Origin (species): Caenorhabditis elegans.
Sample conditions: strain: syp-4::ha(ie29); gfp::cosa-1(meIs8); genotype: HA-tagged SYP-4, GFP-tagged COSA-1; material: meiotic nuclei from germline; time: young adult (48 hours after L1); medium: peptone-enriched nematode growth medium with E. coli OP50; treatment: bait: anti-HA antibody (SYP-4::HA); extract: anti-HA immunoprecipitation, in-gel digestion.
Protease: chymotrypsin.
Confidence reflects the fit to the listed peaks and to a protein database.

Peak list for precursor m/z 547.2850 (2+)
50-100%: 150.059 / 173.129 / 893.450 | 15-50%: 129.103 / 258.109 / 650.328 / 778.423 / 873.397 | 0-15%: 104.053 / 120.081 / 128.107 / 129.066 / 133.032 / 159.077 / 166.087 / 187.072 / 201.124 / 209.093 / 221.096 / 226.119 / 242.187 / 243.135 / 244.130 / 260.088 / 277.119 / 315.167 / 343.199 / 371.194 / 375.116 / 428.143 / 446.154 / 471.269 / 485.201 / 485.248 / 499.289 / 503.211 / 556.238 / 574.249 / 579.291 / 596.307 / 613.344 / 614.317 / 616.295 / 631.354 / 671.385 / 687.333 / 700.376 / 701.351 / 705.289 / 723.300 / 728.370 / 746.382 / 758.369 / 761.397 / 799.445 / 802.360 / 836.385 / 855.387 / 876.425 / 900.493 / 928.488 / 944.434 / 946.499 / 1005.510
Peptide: SIDKARQEF
Probability correct: 0.99
Chemical formula: C47H76N14O16 | Theoretical neutral mass: 1092.5564 Da | Precursor mass error: -0.8 ppm | Matched intensity: 52% | Source protein: Secretory carrier-associated membrane protein (scm-1, G5EED5) | Location: 293-301 | Organism: Caenorhabditis elegans | Measured neutral mass: 1092.555 Da
Fragment assignments: 120.081 imm F, 166.087 y1, 173.129 a2, 201.124 b2, 244.130 DK internal, 258.109 QE internal, 277.119 y2-H2O, 315.167 DKA internal, 471.269 DKAR internal, 485.248 ARQE internal, 579.291 y4, 650.328 y5, 671.385 b6, 761.397 y6-NH3, 778.423 y6, 799.445 b7, 876.425 y7-NH3, 893.450 y7, 900.493 a8, 928.488 b8